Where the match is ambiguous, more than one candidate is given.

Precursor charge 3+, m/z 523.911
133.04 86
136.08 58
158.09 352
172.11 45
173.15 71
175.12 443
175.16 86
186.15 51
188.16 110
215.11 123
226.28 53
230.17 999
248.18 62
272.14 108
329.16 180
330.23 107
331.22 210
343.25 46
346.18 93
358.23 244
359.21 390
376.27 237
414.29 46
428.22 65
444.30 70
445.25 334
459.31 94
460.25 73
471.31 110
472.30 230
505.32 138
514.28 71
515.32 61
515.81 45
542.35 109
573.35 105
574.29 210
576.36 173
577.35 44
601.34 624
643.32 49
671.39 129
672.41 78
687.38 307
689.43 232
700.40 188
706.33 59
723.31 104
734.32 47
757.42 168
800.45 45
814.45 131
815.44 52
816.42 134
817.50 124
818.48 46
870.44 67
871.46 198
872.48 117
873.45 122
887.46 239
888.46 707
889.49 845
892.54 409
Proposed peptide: (tmt)-TENC(cam)LSSC(cam)VDR
Confidence in the match: 90%
Elemental formula: C58[13C]4H105N18[15N]O24S2
Calculated mass: 1568.7126 Da
Cleavages seen: 5 of 10
Protein: Mitochondrial import inner membrane translocase subunit Tim8 B (TIMM8B, Q9Y5J9)
Residues: 52-62
Neutral mass: 1568.711 Da
Fragment assignments: y1 = 175.12, y6 = 723.31, b1 = 331.22, b2 = 460.25, b3 = 574.29, y1-NH3 = 158.09, y2-H2O = 272.14, imm C(cam) = 133.04, tag ion = 230.17

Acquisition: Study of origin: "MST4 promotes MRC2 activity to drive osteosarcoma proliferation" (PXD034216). The analysed material came from Homo sapiens. Conditions of this sample: strain: SaOS-2; material: osteosarcoma cells; tmt mix: MST4 overexpression and empty vector control, three replicates each. Peptides were produced with trypsin as the protease. Fragmentation by HCD; spectra measured on Orbitrap Fusion.